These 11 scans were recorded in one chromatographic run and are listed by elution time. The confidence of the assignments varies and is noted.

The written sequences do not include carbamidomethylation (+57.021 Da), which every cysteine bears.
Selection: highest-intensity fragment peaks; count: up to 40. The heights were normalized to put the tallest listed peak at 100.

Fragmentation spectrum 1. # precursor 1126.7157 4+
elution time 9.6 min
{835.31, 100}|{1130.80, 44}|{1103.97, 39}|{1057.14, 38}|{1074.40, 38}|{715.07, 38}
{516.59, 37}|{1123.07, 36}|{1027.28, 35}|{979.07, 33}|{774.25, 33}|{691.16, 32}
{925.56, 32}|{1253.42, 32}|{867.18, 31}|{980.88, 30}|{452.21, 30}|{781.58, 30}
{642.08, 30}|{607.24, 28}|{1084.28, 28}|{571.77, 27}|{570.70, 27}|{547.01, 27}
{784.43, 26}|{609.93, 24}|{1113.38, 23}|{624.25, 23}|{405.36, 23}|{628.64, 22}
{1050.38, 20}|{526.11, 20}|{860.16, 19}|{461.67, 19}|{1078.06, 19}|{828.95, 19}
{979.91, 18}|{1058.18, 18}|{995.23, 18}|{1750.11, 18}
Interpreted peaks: no ion series assigned
Assignment: not identified

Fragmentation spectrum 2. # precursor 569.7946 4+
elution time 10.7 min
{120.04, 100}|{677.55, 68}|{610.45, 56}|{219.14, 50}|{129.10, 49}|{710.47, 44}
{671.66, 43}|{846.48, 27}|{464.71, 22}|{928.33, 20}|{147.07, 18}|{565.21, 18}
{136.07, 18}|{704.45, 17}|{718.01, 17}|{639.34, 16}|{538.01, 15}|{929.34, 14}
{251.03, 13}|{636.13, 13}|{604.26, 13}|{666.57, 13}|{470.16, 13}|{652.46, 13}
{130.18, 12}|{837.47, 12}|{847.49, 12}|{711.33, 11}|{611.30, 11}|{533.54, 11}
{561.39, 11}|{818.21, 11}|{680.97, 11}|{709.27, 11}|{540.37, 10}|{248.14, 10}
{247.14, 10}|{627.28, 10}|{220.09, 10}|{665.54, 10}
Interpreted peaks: 147.07 = y1 +K, 248.14 = y2 +T, 928.33 = y8, 464.71 = y8^2, 718.01 = y12^2, 818.21 = y14^2 +TV, 846.48 = y15^2 +G, 610.45 = y16^3 +H, 677.55 = y18^3 +NS, 710.47 = y19^3 +V, 247.14 = b2 +FV, 129.10 = y1-H2O, 652.46 = y11-H2O^2, 219.14 = a2, 533.54 = y9^2 or b10-H2O^2, 120.04 = Imm-F, 929.34 = y8 iso1
Assignment: FVNSHGTVIQQHPQQQQATK
Estimated confidence: probable, 95%
Formula: C98H154N32O31
Error: +1.5 ppm
Matched intensity: 63%
Cleavages seen: 9 of 19

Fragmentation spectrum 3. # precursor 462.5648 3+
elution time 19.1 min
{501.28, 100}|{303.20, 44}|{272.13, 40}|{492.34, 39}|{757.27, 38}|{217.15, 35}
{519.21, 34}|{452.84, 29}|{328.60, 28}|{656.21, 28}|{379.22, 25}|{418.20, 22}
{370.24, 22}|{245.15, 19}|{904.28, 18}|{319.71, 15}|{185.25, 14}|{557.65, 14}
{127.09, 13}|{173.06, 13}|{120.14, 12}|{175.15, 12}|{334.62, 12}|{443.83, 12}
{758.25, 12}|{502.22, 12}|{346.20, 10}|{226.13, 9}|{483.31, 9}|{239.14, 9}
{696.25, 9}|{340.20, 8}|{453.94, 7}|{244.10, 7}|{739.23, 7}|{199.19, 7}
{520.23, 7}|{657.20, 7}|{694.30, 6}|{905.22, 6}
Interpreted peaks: no ion series assigned
Assignment: no confident match

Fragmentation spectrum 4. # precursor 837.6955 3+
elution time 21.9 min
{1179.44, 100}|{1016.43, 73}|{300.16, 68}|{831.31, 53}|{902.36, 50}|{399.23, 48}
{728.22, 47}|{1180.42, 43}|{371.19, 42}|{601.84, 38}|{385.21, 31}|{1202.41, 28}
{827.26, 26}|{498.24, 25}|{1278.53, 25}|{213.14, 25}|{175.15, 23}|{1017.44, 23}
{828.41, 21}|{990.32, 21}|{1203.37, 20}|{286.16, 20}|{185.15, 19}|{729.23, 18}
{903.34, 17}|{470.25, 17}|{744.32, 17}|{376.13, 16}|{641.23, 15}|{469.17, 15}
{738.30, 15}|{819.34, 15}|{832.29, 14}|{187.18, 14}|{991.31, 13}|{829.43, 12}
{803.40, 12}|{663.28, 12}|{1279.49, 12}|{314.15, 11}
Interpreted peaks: 175.15 = y1 +R, 469.17 = y3 +YM, 641.23 = y5 +GD, 728.22 = y6 +S, 827.26 = y7 +V, 990.32 = y8 +Y, 1202.41 = y10 +PD, 601.84 = y10^2, 738.30 = b7, 663.28 = b6-H2O, 819.34 = b8-H2O, 729.23 = y6 iso1, 991.31 = y8 iso1, 1203.37 = y10 iso1
Assignment: EAEHTLGVGDDGQPDYVSGDYMR
Estimated confidence: probable, 90%
Formula: C105H155N29O41S
Error: -0.4 ppm
Matched intensity: 27%
Cleavages seen: 8 of 22

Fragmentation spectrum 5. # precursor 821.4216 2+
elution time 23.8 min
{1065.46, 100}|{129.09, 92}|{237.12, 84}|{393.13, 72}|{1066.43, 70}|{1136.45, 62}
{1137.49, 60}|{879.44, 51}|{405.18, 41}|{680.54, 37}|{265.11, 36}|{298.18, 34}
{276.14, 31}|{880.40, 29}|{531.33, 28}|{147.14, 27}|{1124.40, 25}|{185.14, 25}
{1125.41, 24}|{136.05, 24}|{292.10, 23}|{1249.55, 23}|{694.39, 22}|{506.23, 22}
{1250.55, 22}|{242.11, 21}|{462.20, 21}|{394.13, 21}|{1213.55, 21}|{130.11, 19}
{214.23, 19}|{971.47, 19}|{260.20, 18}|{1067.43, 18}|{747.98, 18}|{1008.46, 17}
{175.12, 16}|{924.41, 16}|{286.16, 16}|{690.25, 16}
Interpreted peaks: no ion series assigned
Assignment: unknown

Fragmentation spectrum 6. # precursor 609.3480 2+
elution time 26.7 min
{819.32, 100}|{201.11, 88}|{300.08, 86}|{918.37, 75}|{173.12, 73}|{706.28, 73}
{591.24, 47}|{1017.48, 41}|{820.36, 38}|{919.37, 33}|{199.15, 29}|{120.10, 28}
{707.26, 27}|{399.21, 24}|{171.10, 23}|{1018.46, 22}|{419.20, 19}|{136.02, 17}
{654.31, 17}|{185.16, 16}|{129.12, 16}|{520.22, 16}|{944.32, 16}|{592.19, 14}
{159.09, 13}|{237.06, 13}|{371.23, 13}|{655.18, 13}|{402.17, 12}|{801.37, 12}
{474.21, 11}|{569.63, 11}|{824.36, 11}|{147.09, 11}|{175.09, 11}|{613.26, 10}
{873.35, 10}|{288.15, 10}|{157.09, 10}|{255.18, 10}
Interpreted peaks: 175.09 = y1 +R, 419.20 = y3 +FP, 1017.48 = y8, 201.11 = b2 +SL, 157.09 = y1-H2O, 402.17 = y3-NH3, 173.12 = a2, 255.18 = y2-NH3 or b3-NH3, 120.10 = Imm-F, 1018.46 = y8 iso1
Assignment: SLATRRNFPR
Estimated confidence: outside chance, 30%
Not ruled out: SLVELREMLK (outside chance, 20%)
Different peptides fit this precursor.

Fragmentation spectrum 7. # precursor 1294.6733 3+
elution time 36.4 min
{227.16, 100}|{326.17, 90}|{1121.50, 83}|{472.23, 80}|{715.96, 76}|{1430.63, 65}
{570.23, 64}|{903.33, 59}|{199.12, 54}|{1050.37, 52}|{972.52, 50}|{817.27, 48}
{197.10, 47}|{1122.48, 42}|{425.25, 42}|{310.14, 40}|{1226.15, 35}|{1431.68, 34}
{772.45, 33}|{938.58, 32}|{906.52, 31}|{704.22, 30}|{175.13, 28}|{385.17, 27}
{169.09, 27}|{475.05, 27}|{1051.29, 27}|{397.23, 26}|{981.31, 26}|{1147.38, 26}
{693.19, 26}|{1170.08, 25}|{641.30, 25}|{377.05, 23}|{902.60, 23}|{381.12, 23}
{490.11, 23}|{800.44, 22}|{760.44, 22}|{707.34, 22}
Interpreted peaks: no ion series assigned
Assignment: unknown

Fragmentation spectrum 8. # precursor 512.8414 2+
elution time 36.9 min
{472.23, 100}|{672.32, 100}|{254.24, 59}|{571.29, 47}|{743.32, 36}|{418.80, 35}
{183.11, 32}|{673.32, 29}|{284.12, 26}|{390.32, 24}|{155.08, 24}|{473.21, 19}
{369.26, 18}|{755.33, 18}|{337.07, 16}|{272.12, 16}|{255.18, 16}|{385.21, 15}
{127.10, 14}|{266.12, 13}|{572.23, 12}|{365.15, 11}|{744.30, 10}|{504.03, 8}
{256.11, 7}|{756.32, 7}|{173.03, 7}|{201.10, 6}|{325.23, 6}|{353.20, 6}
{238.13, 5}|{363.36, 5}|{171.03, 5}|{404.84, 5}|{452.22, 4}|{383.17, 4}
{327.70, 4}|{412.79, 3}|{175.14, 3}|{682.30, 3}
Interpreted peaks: no ion series assigned
Assignment: no confident match

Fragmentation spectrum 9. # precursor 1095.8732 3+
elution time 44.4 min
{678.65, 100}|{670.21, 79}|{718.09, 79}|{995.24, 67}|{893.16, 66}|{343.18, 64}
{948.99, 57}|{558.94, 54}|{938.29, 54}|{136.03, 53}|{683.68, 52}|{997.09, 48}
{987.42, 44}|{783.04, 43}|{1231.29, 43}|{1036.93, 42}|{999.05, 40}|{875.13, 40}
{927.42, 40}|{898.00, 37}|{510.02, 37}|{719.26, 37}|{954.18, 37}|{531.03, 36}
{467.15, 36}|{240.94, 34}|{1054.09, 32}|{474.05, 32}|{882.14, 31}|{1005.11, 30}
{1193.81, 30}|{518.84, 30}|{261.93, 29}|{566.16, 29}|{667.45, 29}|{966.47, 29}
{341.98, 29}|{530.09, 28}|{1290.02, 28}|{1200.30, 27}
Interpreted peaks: no ion series assigned
Assignment: no peptide assigned

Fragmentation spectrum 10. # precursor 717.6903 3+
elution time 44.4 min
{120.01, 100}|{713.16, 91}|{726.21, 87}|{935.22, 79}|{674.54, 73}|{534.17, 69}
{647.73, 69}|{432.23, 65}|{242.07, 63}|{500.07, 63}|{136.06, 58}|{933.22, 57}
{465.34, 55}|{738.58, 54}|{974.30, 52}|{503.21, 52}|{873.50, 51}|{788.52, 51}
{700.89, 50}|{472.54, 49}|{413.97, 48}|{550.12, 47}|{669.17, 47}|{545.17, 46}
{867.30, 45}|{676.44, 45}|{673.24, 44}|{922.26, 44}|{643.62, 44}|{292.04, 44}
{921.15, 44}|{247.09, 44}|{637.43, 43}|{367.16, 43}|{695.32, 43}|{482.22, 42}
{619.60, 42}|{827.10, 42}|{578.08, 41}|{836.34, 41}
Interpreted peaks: no ion series assigned
Assignment: no peptide assigned

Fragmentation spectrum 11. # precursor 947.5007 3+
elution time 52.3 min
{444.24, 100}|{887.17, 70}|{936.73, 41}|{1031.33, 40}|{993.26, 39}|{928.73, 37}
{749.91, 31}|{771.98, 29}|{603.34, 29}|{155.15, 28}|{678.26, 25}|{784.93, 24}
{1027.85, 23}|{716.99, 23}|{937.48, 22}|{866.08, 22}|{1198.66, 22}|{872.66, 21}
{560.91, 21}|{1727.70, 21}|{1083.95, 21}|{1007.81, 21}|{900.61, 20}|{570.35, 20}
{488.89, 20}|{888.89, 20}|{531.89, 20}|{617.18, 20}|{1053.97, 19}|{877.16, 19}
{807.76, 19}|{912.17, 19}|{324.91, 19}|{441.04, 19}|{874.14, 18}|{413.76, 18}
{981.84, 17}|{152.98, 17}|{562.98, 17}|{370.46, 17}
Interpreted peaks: no ion series assigned
Assignment: unidentified

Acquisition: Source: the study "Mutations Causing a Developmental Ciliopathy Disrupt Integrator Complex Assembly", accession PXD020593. Species listed for the study: Drosophila melanogaster and Homo sapiens. The peptides result from digestion with trypsin. Tandem mass spectra were obtained on Orbitrap Fusion. Fragments were measured at unit resolution, so match them within 0.5 m/z.